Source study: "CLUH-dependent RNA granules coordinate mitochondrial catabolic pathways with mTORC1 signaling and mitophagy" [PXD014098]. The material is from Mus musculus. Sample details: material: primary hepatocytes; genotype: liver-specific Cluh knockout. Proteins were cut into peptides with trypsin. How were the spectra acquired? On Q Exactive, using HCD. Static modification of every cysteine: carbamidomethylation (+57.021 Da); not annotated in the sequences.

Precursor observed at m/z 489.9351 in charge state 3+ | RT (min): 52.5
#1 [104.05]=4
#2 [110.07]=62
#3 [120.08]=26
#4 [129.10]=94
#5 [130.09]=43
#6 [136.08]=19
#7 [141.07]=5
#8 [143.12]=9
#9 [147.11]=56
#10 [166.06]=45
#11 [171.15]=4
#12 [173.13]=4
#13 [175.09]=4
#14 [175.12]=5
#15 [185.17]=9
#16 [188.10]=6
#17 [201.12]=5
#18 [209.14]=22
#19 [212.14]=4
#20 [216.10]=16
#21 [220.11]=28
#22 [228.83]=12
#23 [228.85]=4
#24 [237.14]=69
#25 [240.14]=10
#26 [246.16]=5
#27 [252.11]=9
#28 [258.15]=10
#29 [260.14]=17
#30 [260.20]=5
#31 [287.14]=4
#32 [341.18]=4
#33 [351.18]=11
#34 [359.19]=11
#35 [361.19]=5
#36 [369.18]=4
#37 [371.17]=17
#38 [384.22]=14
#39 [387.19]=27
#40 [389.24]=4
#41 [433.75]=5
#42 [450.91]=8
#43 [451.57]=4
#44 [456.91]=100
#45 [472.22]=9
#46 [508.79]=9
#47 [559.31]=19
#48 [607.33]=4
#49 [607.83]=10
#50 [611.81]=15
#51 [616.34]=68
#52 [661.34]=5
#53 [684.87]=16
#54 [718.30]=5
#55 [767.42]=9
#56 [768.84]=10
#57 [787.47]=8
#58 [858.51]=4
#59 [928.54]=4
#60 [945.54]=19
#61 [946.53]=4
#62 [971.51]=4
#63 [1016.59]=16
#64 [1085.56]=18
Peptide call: VHNTASALRELEK - secure
Mass error: -0.5 ppm
Bonds covered: 9 of 12
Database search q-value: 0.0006
Protein match: Bifunctional epoxide hydrolase 2 (Ephx2, P34914)
Organism: Mus musculus
Neutral mass: 1466.783 Da
Peptide ends: one end was not made by the enzyme
Residues whose order the peaks leave open: L8-E10, L11-E12
Identified fragments: 147.11 = y1; 389.24 = y3; 787.47 = y6; 858.51 = y7; 945.54 = y8; 1016.59 = y9; 508.79 = y9++; 559.31 = y10++; 616.34 = y11++; 684.87 = y12++; 456.91 = y12+++; 237.14 = b2; 351.18 = b3; 661.34 = b12++; 129.10 = y1-H2O; 130.09 = y1-NH3; 258.15 = y2-H2O; 607.33 = y11-H2O++; 607.83 = y11-NH3++; 209.14 = a2; 188.10 = internal-NT-CO; 216.10 = internal-NT; 252.11 = internal-HN; 287.14 = internal-NTA; 110.07 = immonium H